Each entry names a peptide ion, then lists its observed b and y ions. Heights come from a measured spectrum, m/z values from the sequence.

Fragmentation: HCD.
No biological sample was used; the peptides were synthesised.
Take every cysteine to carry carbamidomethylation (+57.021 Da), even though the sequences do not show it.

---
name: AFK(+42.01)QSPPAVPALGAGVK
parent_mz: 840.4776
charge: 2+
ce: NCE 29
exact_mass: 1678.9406
mz: [147.113, 219.113, 303.203, 374.240, 389.218, 431.261, 517.277, 538.827, 544.345, 604.309, 701.362, 712.435, 731.425, 811.504, 882.541, 968.520, 979.594, 1076.646, 1163.678, 1291.737]
intensity: [3, 3, 2, 1, 41, 5, 5, 17, 4, 12, 1, 45, 1, 5, 4, 4, 15, 100, 35, 8]
label: ["y1", "b2", "y3", "y4", "b3", "y5", "b4", "y12 2+", "y6", "b5", "b6", "y8", "y15 2+", "y9", "y10", "b9", "y11", "y12", "y13", "y14"]

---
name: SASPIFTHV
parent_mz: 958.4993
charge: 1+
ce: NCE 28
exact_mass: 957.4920
mz: [159.076, 255.145, 343.161, 356.193, 456.245, 503.261, 603.314, 616.345, 704.361, 713.398, 800.430, 841.420]
intensity: [5, 100, 9, 69, 14, 59, 16, 6, 32, 79, 27, 54]
label: ["b2", "y2", "b4", "y3", "b5", "y4", "b6", "y5", "b7", "y6", "y7", "b8"]

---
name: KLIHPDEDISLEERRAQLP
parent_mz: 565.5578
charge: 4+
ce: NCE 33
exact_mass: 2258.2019
mz: [116.071, 229.155, 242.186, 246.668, 352.708, 355.270, 370.730, 435.251, 474.743, 492.329, 499.773, 556.315, 557.616, 589.967, 599.831, 635.654, 656.373, 673.348, 711.043, 713.886, 740.453, 778.407, 835.921, 884.447, 948.479, 952.977]
intensity: [17, 3, 3, 2, 6, 3, 9, 25, 5, 27, 3, 5, 3, 100, 30, 32, 33, 5, 28, 23, 3, 53, 69, 98, 4, 9]
label: ["y1", "y2", "b2", "b4 2+", "b6 2+", "b3", "y6 2+", "y7 2+", "b8 2+", "b4", "y8 2+", "y9 2+", "y14 3+", "y15 3+", "y10 2+", "y16 3+", "y11 2+", "y17 3+", "y18 3+", "y12 2+", "y6", "y13 2+", "y14 2+", "y15 2+", "b8", "y16 2+"]

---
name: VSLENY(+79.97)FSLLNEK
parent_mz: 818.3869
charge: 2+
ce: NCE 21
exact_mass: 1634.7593
mz: [147.113, 187.108, 276.155, 300.192, 390.198, 429.234, 503.282, 543.277, 616.366, 668.795, 703.398, 725.337, 768.853, 786.307, 850.467, 933.375, 1020.407, 1093.497, 1133.491, 1207.539, 1246.576, 1336.582, 1360.618, 1449.666, 1489.661]
intensity: [7, 4, 10, 5, 35, 24, 25, 7, 12, 23, 27, 100, 33, 20, 52, 10, 6, 14, 8, 43, 14, 17, 5, 2, 4]
label: ["y1", "b2", "y2", "b3", "y3", "b4", "y4", "b5", "y5", "y10 2+", "y6", "y11 2+", "y12 2+", "b6", "y7", "b7", "b8", "y8", "b9", "y9", "b10", "y10", "b11", "y11", "b12"]

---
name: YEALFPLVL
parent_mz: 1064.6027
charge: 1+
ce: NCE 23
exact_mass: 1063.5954
mz: [231.170, 364.150, 441.307, 477.234, 588.376, 624.303, 721.356, 834.440, 933.508]
intensity: [4, 6, 100, 9, 21, 25, 5, 12, 51]
label: ["y2", "b3", "y4", "b4", "y5", "b5", "b6", "b7", "b8"]

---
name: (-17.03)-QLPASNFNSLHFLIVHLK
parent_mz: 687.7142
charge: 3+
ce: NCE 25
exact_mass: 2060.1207
mz: [225.123, 260.197, 322.176, 393.213, 397.256, 480.245, 496.324, 503.813, 603.872, 609.408, 660.893, 722.492, 734.427, 741.357, 791.449, 834.965, 869.561, 870.483, 919.010]
intensity: [17, 8, 100, 50, 8, 17, 8, 17, 17, 8, 33, 8, 50, 8, 58, 83, 8, 42, 17]
label: ["b2", "y2", "b3", "b4", "y3", "b5", "y4", "y8 2+", "y10 2+", "y5", "y11 2+", "y6", "y12 2+", "b7", "y13 2+", "y14 2+", "y7", "y15 2+", "y16 2+"]

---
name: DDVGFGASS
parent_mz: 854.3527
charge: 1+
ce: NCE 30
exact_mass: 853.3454
mz: [193.082, 231.061, 321.140, 330.130, 387.151, 468.209, 525.230, 534.219, 591.241, 662.278]
intensity: [21, 16, 11, 36, 100, 20, 13, 22, 16, 26]
label: ["y2", "b2", "y4", "b3", "b4", "y5", "y6", "b5", "b6", "b7"]

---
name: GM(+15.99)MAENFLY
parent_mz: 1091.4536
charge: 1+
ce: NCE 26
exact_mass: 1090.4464
mz: [205.064, 295.165, 336.105, 407.142, 536.184, 556.277, 650.227, 685.319, 797.296, 887.397, 910.380]
intensity: [15, 8, 23, 29, 28, 6, 25, 6, 100, 9, 66]
label: ["b2", "y2", "b3", "b4", "b5", "y4", "b6", "y5", "b7", "y7", "b8"]

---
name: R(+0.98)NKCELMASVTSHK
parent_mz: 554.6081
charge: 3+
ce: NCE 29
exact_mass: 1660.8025
mz: [147.113, 284.172, 329.680, 345.155, 365.198, 371.204, 401.697, 430.718, 467.218, 472.251, 502.736, 546.252, 571.320, 658.352, 689.304, 695.844, 729.389, 752.866, 802.388, 860.429]
intensity: [5, 4, 17, 6, 13, 8, 15, 18, 14, 27, 5, 17, 23, 82, 14, 13, 100, 19, 18, 42]
label: ["y1", "y2", "y6 2+", "b5 2+", "y7 2+", "y3", "b6 2+", "y8 2+", "b7 2+", "y4", "b8 2+", "b9 2+", "y5", "y6", "b5", "y12 2+", "y7", "y13 2+", "b6", "y8"]

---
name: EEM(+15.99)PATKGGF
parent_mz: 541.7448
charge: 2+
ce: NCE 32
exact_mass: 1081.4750
mz: [166.086, 223.108, 259.092, 280.129, 339.184, 406.128, 408.224, 412.702, 509.272, 580.309, 677.362, 824.397]
intensity: [7, 2, 11, 2, 19, 8, 18, 15, 21, 12, 100, 6]
label: ["y1", "y2", "b2", "y3", "y7 2+", "b3", "y4", "y8 2+", "y5", "y6", "y7", "y8"]

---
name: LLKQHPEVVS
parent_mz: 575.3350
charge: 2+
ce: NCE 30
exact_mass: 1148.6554
mz: [106.050, 205.118, 227.175, 304.187, 423.745, 462.251, 473.279, 483.329, 518.793, 522.814, 530.282, 620.388, 667.341, 795.400, 846.483, 923.495, 945.552, 1036.579, 1044.620]
intensity: [6, 16, 16, 2, 51, 8, 100, 4, 6, 61, 21, 33, 6, 5, 8, 21, 22, 2, 5]
label: ["y1", "y2", "b2", "y3", "b7 2+", "y8 2+", "b8 2+", "b4", "y9 2+", "b9 2+", "y5", "b5", "y6", "y7", "b7", "y8", "b8", "y9", "b9"]

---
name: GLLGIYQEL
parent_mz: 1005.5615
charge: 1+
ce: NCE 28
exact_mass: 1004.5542
mz: [132.102, 171.113, 261.145, 284.197, 341.218, 389.203, 454.302, 552.266, 617.366, 665.350, 722.372, 745.424, 835.456, 874.467]
intensity: [9, 6, 7, 20, 100, 23, 57, 42, 28, 3, 5, 16, 12, 21]
label: ["y1", "b2", "y2", "b3", "b4", "y3", "b5", "y4", "b6", "y5", "y6", "b7", "y7", "b8"]